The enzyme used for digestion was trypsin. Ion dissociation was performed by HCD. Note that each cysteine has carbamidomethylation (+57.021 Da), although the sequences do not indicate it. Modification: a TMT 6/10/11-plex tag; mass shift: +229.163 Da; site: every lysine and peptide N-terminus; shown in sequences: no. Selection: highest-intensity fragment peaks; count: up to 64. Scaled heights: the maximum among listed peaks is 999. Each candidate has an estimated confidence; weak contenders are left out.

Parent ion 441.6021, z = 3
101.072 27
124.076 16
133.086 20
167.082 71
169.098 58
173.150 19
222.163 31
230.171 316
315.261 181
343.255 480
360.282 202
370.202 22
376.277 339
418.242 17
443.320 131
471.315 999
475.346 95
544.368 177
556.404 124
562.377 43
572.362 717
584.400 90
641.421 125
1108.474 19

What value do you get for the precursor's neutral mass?
With 1.00728 as the proton mass, (m/z − 1.00728) × 3 = 1321.784 Da.

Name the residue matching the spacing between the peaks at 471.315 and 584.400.
Between the peaks lies a gap of 113.085, matching leucine or isoleucine (L/I), for which the residue mass is 113.084.

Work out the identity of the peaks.
immonium Q 101.072
intact tag 230.171
a1 315.261
b1 343.255
y4^2 370.202
y1 376.277
a2 443.320
b2 471.315
y2 475.346
y3-H3PO4 544.368
a3 556.404
b3 584.400
y4-H3PO4 641.421

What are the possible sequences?
LQIPS(+79.97)VK
Conf.: 0.99

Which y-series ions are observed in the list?
y1, y2 and y4.

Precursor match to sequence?
The computed m/z is 441.5998; the error is therefore +5.2 ppm.

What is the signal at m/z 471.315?
m/z 471.315 corresponds to b2, i.e. the first 2 residues (LQ), charge 1+.